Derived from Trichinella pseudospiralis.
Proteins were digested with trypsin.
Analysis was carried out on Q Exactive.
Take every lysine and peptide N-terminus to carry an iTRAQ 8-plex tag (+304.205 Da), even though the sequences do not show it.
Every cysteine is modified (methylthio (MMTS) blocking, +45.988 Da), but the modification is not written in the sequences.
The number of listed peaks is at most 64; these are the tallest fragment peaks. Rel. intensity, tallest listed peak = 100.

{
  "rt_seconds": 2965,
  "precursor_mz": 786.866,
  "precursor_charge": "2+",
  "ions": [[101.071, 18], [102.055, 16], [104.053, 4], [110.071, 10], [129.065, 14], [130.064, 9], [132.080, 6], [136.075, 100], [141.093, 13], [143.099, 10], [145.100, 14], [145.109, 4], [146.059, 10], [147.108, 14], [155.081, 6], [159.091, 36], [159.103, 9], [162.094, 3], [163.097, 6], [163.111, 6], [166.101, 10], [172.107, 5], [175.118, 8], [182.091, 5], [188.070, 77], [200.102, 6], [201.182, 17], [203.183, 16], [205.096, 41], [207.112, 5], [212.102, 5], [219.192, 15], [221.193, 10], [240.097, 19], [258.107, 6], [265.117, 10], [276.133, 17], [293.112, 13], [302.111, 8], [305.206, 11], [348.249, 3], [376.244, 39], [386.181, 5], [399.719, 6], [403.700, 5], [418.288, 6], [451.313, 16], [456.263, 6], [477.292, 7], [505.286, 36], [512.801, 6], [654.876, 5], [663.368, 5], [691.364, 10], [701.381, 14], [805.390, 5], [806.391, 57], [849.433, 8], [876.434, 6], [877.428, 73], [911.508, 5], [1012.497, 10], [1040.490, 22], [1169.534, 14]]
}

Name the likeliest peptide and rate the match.
AEWDAYEQAW
P(correct): 99%

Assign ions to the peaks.
immonium Y at 136.08; b5+ at 877.43; b4+ at 806.39; y1+ at 205.10; b1+ at 376.24; b2+ at 505.29; immonium W at 159.09; b6+ at 1040.49; int(EQ-H2O) at 240.10; immonium Q at 101.07; y2+ at 276.13; immonium E at 102.06; b7+ at 1169.53; int(YE) at 293.11; a6+ at 1012.50; b3+ at 691.36; int(YE-CO) at 265.12; a5+ at 849.43; int(WD) at 302.11; a2+ at 477.29; int(EQ) at 258.11; int(QA) at 200.10; int(QA-CO) at 172.11; a3+ at 663.37; y3-H2O+ at 386.18; a1+ at 348.25

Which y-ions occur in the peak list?
y1 and y2.